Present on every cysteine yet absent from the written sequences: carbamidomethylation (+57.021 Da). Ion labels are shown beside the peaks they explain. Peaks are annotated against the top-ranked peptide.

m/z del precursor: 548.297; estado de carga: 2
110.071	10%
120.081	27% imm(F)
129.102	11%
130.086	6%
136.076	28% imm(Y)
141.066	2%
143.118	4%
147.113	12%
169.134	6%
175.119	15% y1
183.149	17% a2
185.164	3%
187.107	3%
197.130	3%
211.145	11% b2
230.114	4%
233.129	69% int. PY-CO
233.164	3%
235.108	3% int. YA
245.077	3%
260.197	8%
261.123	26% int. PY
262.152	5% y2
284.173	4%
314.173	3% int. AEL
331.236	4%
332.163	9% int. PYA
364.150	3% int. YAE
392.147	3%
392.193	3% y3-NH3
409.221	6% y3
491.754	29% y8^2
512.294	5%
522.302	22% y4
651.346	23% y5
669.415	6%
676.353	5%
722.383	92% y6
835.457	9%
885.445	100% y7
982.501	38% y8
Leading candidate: IPYAELFSR
Estimated confidence: 99%
Modifications: none | Molecular formula: C52H78N12O14 | Calculated monoisotopic mass: 1094.5760 Da | Share of listed intensity explained: 82% | Cleavages seen: 8 of 8 | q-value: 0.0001 | Source protein: mitochondrial processing peptidase (A0A3Q7GGP4) | Residues: 498-506 | Species: Solanum lycopersicum | Residues whose order the peaks leave open: none

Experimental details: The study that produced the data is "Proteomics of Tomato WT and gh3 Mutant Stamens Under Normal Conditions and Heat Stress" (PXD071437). Sample organism: Solanum lycopersicum. Recorded for this sample: strain: Micro-Tom; material: stamens from 10 mm floral buds. Proteins were cut into peptides with trypsin. MS/MS acquired on Q Exactive.